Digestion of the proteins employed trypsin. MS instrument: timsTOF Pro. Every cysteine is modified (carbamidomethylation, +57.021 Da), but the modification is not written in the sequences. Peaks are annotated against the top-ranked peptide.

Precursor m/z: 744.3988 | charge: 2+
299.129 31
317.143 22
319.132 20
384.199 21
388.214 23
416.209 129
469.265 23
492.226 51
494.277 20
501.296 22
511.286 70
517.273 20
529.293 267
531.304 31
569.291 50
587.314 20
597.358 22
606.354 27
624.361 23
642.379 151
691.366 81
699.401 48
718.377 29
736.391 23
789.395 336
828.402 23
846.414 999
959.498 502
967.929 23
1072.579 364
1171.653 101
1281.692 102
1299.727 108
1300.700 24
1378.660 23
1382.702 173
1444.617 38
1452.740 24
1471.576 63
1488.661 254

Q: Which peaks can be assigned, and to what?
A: y4 492.226; y7 789.395; y8 846.414; y9 959.498; y10 1072.579; y11 1171.653; b3 317.143; b4 416.209; b5 529.293; b6 642.379; b7 699.401; y8-H2O 828.402; y12-H2O 1281.692; b3-H2O 299.129; b5-H2O 511.286; b6-H2O 624.361; a4 388.214; a5 501.296

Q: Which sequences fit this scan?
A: STQVLIGPSIDETK
Confidence: near certain, 99%

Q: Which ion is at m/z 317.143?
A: mz=317.143; ion=b3; description=the first 3 residues (STQ), charge 1+

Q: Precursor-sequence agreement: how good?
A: With a calculated m/z of 744.4012, the error comes to -3.3 ppm.